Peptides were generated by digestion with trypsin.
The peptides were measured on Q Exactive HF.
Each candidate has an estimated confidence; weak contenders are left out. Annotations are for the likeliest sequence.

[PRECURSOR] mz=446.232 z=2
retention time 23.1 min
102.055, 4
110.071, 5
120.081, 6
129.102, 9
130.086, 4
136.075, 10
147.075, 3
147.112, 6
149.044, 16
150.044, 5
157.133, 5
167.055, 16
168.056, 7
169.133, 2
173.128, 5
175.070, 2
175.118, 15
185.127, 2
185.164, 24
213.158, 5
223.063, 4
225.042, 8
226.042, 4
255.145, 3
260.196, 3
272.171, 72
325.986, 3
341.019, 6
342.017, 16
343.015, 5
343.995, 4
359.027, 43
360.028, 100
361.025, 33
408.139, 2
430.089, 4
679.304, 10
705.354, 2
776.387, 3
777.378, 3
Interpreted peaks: immonium E = 102.06 | immonium Y = 136.08 | y1+ = 175.12 | a2+ = 185.16 | b2+ = 213.16 | y2-NH3+ = 255.15 | y2+ = 272.17 | int YED = 408.14 | y5+ = 679.30
Likeliest peptide: VIYEDPR [0.80]; or other [0.20]
Measured neutral mass: 890.449 Da